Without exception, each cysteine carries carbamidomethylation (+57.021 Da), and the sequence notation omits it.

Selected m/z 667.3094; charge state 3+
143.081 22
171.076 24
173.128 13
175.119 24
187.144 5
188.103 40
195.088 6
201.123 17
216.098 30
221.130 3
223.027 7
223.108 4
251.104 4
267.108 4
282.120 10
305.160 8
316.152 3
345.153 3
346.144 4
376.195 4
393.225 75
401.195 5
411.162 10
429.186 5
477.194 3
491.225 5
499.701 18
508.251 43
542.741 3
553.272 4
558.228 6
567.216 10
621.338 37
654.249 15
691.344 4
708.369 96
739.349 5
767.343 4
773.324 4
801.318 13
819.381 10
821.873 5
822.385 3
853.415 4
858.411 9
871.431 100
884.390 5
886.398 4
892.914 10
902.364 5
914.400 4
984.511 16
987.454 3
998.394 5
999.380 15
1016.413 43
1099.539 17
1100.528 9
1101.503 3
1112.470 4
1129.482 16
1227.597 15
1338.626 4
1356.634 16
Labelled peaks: 173.128 (internal-SL-CO), 175.119 (y1+), 188.103 (a2+), 195.088 (internal-GH), 201.123 (internal-SL), 216.098 (b2+), 223.108 (internal-YS-CO), 251.104 (internal-YS), 267.108 (internal-HE), 282.120 (internal-SGH), 316.152 (internal-SLD), 345.153 (b3-H2O+), 346.144 (b3-NH3+), 376.195 (y3-NH3+), 393.225 (y3+), 411.162 (internal-SGHE), 429.186 (internal-FSGH), 491.225 (y4-NH3+), 499.701 (b9-H2O++), 508.251 (y4+), 621.338 (y5+), 691.344 (y6-NH3+), 708.369 (y6+), 767.343 (y13-NH3++), 773.324 (b7+), 819.381 (y14++), 853.415 (y7-H2O+), 871.431 (y7+), 884.390 (y15-NH3++), 892.914 (y15++), 984.511 (y8+), 998.394 (b9-H2O+), 999.380 (b9-NH3+), 1016.413 (b9+), 1099.539 (y9+), 1101.503 (a10+), 1112.470 (b10-NH3+), 1129.482 (b10+), 1227.597 (y10+), 1338.626 (y11-H2O+), 1356.634 (y11+)
Potential peptides:
1. NTFSGHEQDIYSLDFAR - firm, 99%
Modifications: none | Formula: C88H126N24O30 | Matched intensity: 81% | Cleavages seen: 12 of 16 | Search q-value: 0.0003 | Organism: Verticillium dahliae | Observed mass: 1998.906 Da | Order not shown by the fragments: N1-T2, S4-H6, F15-A16

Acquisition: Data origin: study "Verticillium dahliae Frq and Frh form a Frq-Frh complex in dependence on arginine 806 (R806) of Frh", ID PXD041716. Sample from Verticillium dahliae JR2. The sample: strain: JR2; material: mycelium; medium: simulated xylem medium (liquid); time: 2 days. The digestion used trypsin. Instrument: Q Exactive HF; fragmentation: HCD.